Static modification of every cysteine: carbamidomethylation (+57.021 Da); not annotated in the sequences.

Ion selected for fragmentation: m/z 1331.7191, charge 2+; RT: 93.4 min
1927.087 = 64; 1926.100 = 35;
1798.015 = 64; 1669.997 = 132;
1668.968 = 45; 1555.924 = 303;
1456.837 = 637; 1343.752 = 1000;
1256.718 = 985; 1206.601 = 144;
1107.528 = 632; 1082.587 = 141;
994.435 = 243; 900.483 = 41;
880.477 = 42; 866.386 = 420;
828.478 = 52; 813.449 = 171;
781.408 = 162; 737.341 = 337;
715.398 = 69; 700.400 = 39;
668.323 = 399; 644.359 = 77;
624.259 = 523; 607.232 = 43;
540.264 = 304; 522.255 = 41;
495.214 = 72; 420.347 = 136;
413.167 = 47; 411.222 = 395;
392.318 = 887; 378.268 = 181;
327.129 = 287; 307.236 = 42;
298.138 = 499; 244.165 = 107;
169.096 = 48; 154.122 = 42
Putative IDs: {"[+26.0157]-NADPAELEQIVLSPAFILAAESLPK": "85%", "other": "15%"}
PTMs: an acetaldehyde adduct on the N-terminus | Calculated mass: 2661.4265 Da | Precursor mass error: -1.1 ppm | Bonds covered: 14 of 24 | From protein: Collagen alpha-3(VI) chain (COL6A3, P12111) | Protein positions: 977-1001 | Order taken from the database: N1-D3, P4-A5, P14-I17, A20-L23, P24-K25
Fragment ions: 244.17 -> y2, 644.36 -> y6, 715.40 -> y7, 828.48 -> y8, 1256.72 -> y12, 1343.75 -> y13, 1456.84 -> y14, 1555.92 -> y15, 1668.97 -> y16, 1926.10 -> y18, 327.13 -> b3, 495.21 -> b5, 624.26 -> b6, 737.34 -> b7, 866.39 -> b8, 994.44 -> b9, 1107.53 -> b10, 1206.60 -> b11, 607.23 -> b6-NH3, 169.10 -> int. PA, 298.14 -> int. PAE, 411.22 -> int. PAEL, 413.17 -> int. DPAE, 540.26 -> int. PAELE, 668.32 -> int. PAELEQ, 1927.09 -> y18 isotope

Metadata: The sample is from Homo sapiens. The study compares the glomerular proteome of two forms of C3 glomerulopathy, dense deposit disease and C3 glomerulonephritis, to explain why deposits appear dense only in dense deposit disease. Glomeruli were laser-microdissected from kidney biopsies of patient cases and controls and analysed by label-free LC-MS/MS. Sample details: material: laser-microdissected glomeruli (FFPE kidney biopsy); clinical group: dense deposit disease. Protein digestion was performed with trypsin.